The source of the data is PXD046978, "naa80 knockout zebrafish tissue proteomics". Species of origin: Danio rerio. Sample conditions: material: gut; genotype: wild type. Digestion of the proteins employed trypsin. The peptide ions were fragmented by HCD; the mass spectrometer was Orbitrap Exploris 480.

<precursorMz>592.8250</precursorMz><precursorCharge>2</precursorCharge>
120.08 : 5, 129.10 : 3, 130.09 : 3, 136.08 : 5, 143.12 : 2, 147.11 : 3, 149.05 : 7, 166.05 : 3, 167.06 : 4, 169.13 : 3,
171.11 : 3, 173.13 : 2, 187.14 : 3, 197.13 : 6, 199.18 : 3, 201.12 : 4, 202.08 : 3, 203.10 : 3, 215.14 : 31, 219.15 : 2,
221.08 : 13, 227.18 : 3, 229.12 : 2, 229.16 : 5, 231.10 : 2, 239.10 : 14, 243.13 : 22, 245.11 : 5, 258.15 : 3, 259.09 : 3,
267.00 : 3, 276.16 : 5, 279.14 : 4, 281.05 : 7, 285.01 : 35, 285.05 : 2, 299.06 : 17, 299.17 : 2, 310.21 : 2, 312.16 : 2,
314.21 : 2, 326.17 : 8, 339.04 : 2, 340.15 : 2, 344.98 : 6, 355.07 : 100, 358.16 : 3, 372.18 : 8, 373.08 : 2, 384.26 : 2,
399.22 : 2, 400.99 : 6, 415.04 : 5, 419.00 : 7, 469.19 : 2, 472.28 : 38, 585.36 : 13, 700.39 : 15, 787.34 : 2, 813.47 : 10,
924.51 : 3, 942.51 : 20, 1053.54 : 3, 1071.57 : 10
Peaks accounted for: 472.28 y4, 215.14 a2, 243.13 b2, 942.51 y8, 700.39 y6, 585.36 y5, 813.47 y7, 1071.57 y9, 372.18 b3, 326.17 internal DLP, 276.16 y2, 924.51 y8-H2O, 1053.54 y9-H2O, 358.16 internal EID, 258.15 y2-H2O, 130.09 y1-NH3, 129.10 y1-H2O, 147.11 y1, 340.15 internal EID-H2O, 310.21 internal LPV
Top hit: IEEIDLPVEK
Confidence: 99%
Other candidates: none found
Modified residues: none; Theoretical neutral mass: 1183.6336 Da; Precursor mass error: +1.5 ppm; Explained intensity: 39%; Bonds covered: 8 of 9; Protein: Protein arginine N-methyltransferase 3 (prmt3, Q566T5); Position in protein: 294-303; Precursor neutral mass: 1183.635 Da